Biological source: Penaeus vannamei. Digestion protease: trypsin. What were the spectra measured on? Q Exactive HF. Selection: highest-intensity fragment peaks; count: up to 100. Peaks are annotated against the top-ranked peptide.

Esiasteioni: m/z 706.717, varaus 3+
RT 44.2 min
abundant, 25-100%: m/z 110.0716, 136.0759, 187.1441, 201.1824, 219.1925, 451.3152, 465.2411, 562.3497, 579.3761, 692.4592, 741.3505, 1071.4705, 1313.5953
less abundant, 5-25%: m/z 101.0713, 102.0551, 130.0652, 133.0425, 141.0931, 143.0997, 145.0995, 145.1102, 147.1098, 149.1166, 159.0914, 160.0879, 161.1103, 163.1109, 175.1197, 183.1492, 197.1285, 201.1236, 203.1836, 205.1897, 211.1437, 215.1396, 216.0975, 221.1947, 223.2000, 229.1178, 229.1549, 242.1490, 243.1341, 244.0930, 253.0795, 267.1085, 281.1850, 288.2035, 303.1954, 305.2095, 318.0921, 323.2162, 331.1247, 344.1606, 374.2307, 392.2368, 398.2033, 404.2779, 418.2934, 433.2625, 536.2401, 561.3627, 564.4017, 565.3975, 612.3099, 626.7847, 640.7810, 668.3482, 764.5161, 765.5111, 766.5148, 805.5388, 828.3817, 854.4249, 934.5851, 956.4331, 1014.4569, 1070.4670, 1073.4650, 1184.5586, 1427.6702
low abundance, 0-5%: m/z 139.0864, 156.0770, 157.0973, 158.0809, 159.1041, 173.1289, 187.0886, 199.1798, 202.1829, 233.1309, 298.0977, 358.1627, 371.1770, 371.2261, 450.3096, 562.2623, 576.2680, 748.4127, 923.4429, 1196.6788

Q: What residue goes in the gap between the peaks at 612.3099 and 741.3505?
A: A difference of 129.0406 is observed; it matches glutamate (E), residue mass 129.0426.

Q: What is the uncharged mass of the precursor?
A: The calculation (m/z − 1.00728) × 3 returns 2117.129 Da.

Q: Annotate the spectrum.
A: y1 +K[+304.2054] 451.3152 | y2 +Q 579.3761 | y3 +L 692.4592 | y4 +L 805.5388 | y5 +E 934.5851 | b1 +[+304.2054]-C[+57.0215] 465.2411 | b2 +F 612.3099 | b3 +E 741.3505 | b4 +S 828.3817 | b5 +Q 956.4331 | b6 +D 1071.4705 | b7 +I 1184.5586 | b8 +E 1313.5953 | y2-18 561.3627 | y2-17 562.3497 | internal-SQD 331.1247 | internal-DIE 358.1627 | Q immonium 101.0713 | E immonium 102.0551 | C(cam) immonium 133.0425 | cleaved tag 305.2095

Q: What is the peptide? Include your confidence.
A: [+304.2054]-C[+57.0215]FESQDIELLQK[+304.2054]
Assignment confidence: firm, 99%

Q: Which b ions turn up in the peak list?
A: b1, b2, b3, b4, b5, b6, b7 and b8.